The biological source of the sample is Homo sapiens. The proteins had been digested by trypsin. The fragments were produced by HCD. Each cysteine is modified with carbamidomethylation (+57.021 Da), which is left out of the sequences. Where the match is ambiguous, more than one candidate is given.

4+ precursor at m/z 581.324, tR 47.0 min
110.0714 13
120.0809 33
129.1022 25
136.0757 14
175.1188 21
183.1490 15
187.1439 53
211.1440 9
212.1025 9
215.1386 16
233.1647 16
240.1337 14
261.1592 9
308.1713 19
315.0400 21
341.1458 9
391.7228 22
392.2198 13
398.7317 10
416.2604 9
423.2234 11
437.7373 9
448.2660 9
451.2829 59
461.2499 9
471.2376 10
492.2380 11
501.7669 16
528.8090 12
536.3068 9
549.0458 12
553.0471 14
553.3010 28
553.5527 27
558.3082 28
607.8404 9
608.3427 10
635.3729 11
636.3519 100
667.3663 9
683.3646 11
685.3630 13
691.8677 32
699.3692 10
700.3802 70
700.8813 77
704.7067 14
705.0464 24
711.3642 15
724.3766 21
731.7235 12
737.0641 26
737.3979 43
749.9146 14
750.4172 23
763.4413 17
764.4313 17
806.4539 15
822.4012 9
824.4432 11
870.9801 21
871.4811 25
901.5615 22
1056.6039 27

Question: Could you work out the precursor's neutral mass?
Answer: Multiplying (m/z − 1.00728) by 4 gives a neutral mass of 2321.267 Da.

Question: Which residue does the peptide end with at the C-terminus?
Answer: The residue is arginine (R).

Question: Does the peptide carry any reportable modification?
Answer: No reportable modification.

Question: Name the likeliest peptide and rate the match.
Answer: LPNEKEIVQGVLQQGTAWRR (99%)

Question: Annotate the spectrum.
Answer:
mz,ion
636.3519,y11++
700.8813,y12++ 13C
700.3802,y12++
737.3979,y19+++ 13C
691.8677,y12-NH3++
558.3082,y9++
553.3010,y19++++ 13C
553.5527,y19++++ 13C2
737.0641,y19+++
871.4811,y15++ 13C
705.0464,y18+++ 13C
750.4172,y13++ 13C
870.9801,y15++
175.1188,y1
501.7669,y8++
806.4539,y14++
711.3642,b6
183.1490,a2
553.0471,y19++++
704.7067,y18+++
749.9146,y13++
824.4432,b7
608.3427,y10++ 13C
341.1458,int. PNE
437.7373,y7++
211.1440,b2
607.8404,y10++